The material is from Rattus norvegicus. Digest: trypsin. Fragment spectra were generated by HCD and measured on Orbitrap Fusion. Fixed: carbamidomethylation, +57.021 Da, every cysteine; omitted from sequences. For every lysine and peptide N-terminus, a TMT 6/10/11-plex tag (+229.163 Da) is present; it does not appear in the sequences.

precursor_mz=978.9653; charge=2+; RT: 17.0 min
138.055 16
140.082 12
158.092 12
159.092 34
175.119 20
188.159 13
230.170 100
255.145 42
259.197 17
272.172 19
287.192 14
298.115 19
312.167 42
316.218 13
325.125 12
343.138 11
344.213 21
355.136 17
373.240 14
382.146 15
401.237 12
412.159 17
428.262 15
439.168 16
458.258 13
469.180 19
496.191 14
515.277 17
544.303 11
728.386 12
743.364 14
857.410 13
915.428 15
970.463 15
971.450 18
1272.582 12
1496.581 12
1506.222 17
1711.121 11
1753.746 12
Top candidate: GGGGGGGGGGGGGGGSGGGWVGPR
Posterior probability: 0.99
Mods: only the fixed ones | Chemical formula: C76[13C]4H122N29[15N]O28 | Mass error: +0.6 ppm | Explained intensity: 62% | Bonds covered: 12 of 23 | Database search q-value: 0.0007 | From protein: vitamin-K-epoxide reductase (warfarin-sensitive) (Vkorc1l1, A0ABK0LTA0) | Taxon: Rattus norvegicus | Neutral mass: 1955.916 Da
Fragment matches: 175.119 y1 | 272.172 y2 | 428.262 y4 | 728.386 y7 | 287.192 b1 | 344.213 b2 | 401.237 b3 | 458.258 b4 | 515.277 b5 | 743.364 b9 | 857.410 b11 | 971.450 b13 | 158.092 y1-NH3 | 255.145 y2-NH3 | 312.167 y3-NH3 | 259.197 a1 | 316.218 a2 | 373.240 a3 | 159.092 imm W | 230.170 intact tag